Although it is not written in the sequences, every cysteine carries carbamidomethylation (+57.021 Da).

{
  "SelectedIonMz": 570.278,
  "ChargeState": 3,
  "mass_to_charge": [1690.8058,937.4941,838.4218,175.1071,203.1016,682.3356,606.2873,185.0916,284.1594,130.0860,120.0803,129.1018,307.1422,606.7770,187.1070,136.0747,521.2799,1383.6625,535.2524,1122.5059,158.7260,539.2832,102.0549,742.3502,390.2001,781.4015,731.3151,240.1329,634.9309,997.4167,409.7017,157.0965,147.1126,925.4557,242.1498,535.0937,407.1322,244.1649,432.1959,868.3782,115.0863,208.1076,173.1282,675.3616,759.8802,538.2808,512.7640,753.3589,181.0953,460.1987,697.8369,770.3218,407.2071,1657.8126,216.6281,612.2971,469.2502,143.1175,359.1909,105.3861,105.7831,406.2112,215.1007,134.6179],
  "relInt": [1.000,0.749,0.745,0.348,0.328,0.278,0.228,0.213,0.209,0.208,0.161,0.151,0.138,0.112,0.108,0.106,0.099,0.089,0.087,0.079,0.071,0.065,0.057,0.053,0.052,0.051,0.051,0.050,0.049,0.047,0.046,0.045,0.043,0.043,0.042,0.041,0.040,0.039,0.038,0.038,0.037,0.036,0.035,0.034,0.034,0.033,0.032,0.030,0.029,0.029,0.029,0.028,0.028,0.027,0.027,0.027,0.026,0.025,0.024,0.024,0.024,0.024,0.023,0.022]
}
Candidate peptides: {"QPTGLSKEDFAEVCK": "99%"}
Mods: only the fixed ones
Formula: C73H117N19O26S
Intensity explained: 20%
Bonds covered: 10 of 14
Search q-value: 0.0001
Species: Homo sapiens
Precursor neutral mass: 1707.812 Da
Assigned peaks: 147.1126 -> y(1); 307.1422 -> y(2); 406.2112 -> y(3); 535.2524 -> y(4); 606.2873 -> y(5); 753.3589 -> y(6); 868.3782 -> y(7); 997.4167 -> y(8); 606.7770 -> y(10)++; 742.3502 -> y(13)++; 129.1018 -> y(1)-H2O; 130.0860 -> y(1)-NH3; 208.1076 -> b(2)-H2O; 102.0549 -> E immonium; 120.0803 -> F immonium

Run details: Sample: Homo sapiens. Experimental condition: strain: HCT116; material: cells; treatment: DSP crosslinking; extract: immunoprecipitation, on-bead tryptic digest. Proteins were subjected to digestion with trypsin. Spectrometer: Q Exactive Plus. Processing: isotope clusters collapsed and converted to charge 1; other peaks left as measured.